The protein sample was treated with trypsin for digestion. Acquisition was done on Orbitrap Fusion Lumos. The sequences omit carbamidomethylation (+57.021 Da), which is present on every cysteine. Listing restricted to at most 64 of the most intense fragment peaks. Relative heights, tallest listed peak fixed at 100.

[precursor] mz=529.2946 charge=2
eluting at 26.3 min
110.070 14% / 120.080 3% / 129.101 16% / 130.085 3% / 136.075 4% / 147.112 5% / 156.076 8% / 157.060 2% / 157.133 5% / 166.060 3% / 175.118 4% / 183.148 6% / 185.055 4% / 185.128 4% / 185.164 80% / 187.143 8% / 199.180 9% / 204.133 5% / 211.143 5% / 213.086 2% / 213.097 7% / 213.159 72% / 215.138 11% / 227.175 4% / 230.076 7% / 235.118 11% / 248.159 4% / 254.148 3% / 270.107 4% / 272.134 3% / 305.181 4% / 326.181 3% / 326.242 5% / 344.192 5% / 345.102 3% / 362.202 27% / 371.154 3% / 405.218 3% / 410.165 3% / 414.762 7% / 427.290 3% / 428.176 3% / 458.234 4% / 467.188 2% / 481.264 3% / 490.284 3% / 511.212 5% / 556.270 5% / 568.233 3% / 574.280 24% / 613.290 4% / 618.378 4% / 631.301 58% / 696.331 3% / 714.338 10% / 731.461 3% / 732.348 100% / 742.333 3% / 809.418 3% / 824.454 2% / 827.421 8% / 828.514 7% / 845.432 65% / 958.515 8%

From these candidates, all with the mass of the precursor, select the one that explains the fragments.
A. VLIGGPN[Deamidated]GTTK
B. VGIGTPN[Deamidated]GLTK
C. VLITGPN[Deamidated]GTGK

(C)
Matched b and y ions by option: 7 for A, 3 for B and 12 for C.

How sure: almost certain, 98%
Fragment matches:
147.112 y1
204.133 y2
305.181 y3
362.202 y4
574.280 y6
631.301 y7
732.348 y8
845.432 y9
958.515 y10
213.159 b2
326.242 b3
427.290 b4
129.101 y1-18
130.085 y1-17
344.192 y4-18
556.270 y6-18
613.290 y7-18
714.338 y8-18
827.421 y9-18
185.164 a2
187.143 IT-28 internal
199.180 LI-28 internal
213.086 PN[Deamidated] internal
215.138 IT internal
227.175 LI internal
270.107 GPN[Deamidated] internal
371.154 TGPN[Deamidated] internal
428.176 PN[Deamidated]GTG internal